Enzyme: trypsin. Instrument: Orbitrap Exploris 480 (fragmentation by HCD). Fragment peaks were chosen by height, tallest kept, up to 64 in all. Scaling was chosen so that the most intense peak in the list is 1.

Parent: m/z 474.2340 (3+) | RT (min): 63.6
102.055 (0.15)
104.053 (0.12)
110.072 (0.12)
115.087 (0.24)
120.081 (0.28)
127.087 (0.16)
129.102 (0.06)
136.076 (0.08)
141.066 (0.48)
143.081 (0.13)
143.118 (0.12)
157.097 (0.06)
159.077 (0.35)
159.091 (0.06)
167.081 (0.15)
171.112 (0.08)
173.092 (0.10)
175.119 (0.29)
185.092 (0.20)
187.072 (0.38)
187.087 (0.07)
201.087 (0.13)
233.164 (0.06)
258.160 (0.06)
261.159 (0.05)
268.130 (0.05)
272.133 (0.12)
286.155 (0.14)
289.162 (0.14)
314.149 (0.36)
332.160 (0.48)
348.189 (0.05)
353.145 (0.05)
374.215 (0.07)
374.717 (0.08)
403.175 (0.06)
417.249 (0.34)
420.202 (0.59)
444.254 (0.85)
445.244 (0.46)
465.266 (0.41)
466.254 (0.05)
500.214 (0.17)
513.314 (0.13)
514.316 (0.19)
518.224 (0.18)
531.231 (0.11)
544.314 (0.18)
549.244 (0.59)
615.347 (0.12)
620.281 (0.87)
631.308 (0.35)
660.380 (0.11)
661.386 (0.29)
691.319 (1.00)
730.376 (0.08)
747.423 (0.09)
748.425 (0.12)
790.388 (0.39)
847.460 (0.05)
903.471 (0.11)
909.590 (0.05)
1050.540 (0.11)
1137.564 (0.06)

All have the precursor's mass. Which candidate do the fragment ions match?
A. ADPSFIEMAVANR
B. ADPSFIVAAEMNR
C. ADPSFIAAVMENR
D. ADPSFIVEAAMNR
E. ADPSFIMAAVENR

(B)
Matched ions (b and y): 9 for A, 14 for B, 10 for C, 12 for D and 9 for E.

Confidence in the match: secure
Peak identities: 102.055 -> immonium E; 104.053 -> immonium M; 115.087 -> int(AA-CO); 120.081 -> immonium F; 143.081 -> int(AA); 143.118 -> int(VA-CO); 157.097 -> int(PS-CO); 159.077 -> a2; 167.081 -> int(PS-H2O); 171.112 -> int(VA); 173.092 -> int(AE-CO); 175.119 -> y1; 185.092 -> int(PS); 187.072 -> b2; 201.087 -> int(AE); 233.164 -> int(FI-CO); 261.159 -> int(FI); 272.133 -> y2-NH3; 289.162 -> y2; 314.149 -> int(PSF-H2O); 332.160 -> int(PSF); 348.189 -> int(SFI); 353.145 -> b4-H2O; 403.175 -> y3-NH3; 420.202 -> y3; 445.244 -> int(PSFI); 500.214 -> b5-H2O; 518.224 -> b5; 531.231 -> y4-H2O; 544.314 -> int(PSFIV); 549.244 -> y4; 615.347 -> int(PSFIVA); 620.281 -> y5; 631.308 -> b6; 691.319 -> y6; 730.376 -> b7; 790.388 -> y7; 903.471 -> y8; 1050.540 -> y9; 1137.564 -> y10